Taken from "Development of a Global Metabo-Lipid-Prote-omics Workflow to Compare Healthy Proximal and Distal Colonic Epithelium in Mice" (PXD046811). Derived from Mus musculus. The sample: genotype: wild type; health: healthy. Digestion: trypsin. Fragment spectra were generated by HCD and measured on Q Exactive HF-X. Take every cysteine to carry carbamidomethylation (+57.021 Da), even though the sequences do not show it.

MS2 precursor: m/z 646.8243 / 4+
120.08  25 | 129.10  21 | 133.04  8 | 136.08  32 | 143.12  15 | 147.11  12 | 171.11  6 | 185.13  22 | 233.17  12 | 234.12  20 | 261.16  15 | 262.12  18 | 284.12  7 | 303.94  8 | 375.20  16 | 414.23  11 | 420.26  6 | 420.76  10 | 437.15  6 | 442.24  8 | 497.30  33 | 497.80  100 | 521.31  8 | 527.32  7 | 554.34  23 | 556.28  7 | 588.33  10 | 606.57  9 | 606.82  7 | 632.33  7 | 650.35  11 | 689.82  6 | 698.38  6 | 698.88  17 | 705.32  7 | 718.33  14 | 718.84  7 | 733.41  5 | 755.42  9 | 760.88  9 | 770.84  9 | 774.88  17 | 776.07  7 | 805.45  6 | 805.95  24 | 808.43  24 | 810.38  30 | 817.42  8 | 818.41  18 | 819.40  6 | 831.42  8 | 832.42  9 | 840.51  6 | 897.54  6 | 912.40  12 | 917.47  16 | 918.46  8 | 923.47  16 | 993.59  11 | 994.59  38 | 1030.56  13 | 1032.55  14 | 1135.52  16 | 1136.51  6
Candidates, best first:
#1 RIGN[Deamidated]NFM[Oxidation]DGLKDGIILCEFINK (0.80)
#2 RIGNN[Deamidated]FM[Oxidation]DGLKDGIILCEFINK (0.10)
Protein match: Calponin-1 (Cnn1, Q08091) | Location: 45-66 | Organism: Mus musculus
Annotated peaks for the leading candidate:
| m/z | ion |
|---|---|
| 120.08 | immonium F |
| 129.10 | y1-H2O |
| 133.04 | immonium C(cam) |
| 147.11 | y1 |
| 261.16 | y2 |
| 375.20 | int. FIN |
| 414.23 | int. DGLK |
| 437.15 | int. CEF |
| 442.24 | b4 |
| 521.31 | y4 |
| 556.28 | b5 |
| 650.35 | y5 |
| 689.82 | b12^2+ |
| 718.33 | b13^2+ |
| 774.88 | b14^2+ |
| 810.38 | y6 |
| 831.42 | b15^2+ |
| 923.47 | y7 |
| 1135.52 | b10 |